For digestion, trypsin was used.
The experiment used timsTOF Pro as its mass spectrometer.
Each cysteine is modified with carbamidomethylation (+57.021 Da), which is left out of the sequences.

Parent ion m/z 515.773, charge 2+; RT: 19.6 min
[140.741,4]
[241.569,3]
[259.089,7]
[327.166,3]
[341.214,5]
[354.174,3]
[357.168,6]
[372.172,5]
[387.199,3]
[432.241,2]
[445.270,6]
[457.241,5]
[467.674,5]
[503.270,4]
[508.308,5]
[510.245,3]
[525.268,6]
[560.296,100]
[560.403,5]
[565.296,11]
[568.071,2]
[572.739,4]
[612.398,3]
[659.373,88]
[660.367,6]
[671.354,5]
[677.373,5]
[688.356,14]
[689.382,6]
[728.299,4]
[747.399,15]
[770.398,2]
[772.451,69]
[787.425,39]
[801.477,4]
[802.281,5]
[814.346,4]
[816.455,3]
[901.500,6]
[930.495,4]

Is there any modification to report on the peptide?
None to report.

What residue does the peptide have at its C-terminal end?
It is lysine (K).

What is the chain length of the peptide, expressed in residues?
Its length is 10 residues.

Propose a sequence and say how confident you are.
EEIVGAIDGK
Confidence: 0.99

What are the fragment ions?
  432.241 y4
  503.270 y5
  560.296 y6
  659.373 y7
  772.451 y8
  901.500 y9
  259.089 b2
  372.172 b3
  510.245 b5-H2O
  341.214 int IVGA

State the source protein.
PEBP-like protein (PDIGIT_LOCUS4040, A0A9W4U811), residues 181 to 190.

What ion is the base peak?
Ion: y6. m/z: 560.296. Corresponds to the last 6 residues (GAIDGK), charge 1+.

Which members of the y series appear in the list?
y4, y5, y6, y7, y8 and y9.